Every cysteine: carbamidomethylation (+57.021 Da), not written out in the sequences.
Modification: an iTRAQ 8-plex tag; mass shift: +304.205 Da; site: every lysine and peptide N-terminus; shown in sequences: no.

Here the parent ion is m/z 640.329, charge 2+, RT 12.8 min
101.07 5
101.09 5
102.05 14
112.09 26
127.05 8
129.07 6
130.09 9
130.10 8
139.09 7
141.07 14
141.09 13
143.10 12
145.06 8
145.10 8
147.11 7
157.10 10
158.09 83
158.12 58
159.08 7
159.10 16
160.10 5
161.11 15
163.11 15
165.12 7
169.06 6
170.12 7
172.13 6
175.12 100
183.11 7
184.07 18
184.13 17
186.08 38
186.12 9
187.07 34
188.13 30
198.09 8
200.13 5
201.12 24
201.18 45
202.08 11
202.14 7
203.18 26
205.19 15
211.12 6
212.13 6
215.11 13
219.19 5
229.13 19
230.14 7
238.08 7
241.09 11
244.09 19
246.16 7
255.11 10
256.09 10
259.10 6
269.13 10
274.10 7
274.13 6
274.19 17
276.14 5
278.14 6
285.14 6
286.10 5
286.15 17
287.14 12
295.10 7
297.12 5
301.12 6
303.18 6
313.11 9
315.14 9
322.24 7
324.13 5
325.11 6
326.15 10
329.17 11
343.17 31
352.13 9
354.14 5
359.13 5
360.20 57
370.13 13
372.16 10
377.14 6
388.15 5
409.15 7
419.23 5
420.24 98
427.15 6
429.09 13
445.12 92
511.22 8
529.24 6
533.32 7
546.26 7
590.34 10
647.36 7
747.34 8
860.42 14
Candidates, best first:
  DLGGSGEGGAR 99%
Mods: only the fixed ones
Formula: C44[13C]7H86N17[15N]O20
Calculated mass: 1278.6471 Da
Matched intensity: 40%
Bonds covered: 9 of 10
Source protein: NLR family member X1 (Nlrx1, Q5FVQ8)
Residues: 883-893
Observed mass: 1278.643 Da
Fragment matches:
102.05 → imm. E
112.09 → imm. R-NH3
158.09 → y1-NH3
175.12 → y1
184.07 → internal GGS-H2O
202.08 → internal GGS
229.13 → y2-NH3
230.14 → y2-NH3 M+1
244.09 → internal GEG
246.16 → y2
256.09 → internal SGE-H2O
259.10 → internal GGSG
274.10 → internal SGE
286.15 → y3-NH3
301.12 → internal GEGG
303.18 → y3
343.17 → y4-NH3
360.20 → y4
420.24 → b1
529.24 → y6-NH3
533.32 → b2
546.26 → y6
590.34 → b3
647.36 → b4
747.34 → y9
860.42 → y10

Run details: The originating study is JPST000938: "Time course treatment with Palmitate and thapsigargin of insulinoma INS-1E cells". Taxon: Rattus rattus. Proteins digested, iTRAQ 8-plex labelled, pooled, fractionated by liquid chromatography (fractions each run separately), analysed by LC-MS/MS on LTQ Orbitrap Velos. The sample: material: INS-1E insulinoma cells; strain: INS-1E. Protease: trypsin. Fragment spectra were generated by HCD and measured on LTQ Orbitrap Velos.